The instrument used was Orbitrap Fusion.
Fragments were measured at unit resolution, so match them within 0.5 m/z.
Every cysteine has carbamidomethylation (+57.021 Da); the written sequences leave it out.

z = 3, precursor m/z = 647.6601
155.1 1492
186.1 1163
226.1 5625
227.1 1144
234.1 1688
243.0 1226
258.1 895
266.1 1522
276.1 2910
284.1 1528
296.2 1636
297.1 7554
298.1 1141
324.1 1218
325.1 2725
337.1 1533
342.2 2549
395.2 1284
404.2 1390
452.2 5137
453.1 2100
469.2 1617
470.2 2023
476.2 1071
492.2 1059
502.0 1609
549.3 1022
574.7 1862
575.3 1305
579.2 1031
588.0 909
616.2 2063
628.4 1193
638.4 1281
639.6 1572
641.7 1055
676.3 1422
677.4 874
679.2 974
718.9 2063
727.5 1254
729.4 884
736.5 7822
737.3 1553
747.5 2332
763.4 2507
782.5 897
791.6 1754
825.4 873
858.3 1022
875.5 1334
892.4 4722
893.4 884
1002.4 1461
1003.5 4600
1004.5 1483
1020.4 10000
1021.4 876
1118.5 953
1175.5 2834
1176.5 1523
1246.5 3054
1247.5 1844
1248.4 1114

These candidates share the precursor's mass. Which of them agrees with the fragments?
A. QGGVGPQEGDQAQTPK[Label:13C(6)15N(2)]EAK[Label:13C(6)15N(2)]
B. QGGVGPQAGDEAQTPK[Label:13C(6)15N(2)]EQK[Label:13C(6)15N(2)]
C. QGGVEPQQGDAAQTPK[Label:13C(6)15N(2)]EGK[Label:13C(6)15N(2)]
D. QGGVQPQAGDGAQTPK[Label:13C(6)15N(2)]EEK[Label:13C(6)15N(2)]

D fits best. Totals of matched b and y ions: 8 for A, 6 for B, 6 for C and 18 for D.

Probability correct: 99%
Fragment annotation: [(155.1, "y(1)"), (186.1, "b(2)"), (226.1, "b(3)-17"), (243.0, "b(3)"), (266.1, "y(2)-18"), (284.1, "y(2)"), (324.1, "b(4)-18 or y(5)^2"), (325.1, "b(4)-17"), (342.2, "b(4)"), (395.2, "y(3)-18"), (452.2, "b(5)-18"), (453.1, "b(5)-18 M+1"), (470.2, "b(5)"), (549.3, "y(4)"), (628.4, "y(5)-18"), (641.7, "parent-18^3"), (729.4, "y(6)-18"), (736.5, "y(14)^2"), (747.5, "y(6)"), (858.3, "y(7)-17"), (875.5, "y(7)"), (1003.5, "y(9)"), (1004.5, "y(9) M+1"), (1118.5, "y(10)"), (1175.5, "y(11)"), (1176.5, "y(11) M+1"), (1246.5, "y(12)"), (1247.5, "y(12) M+1")]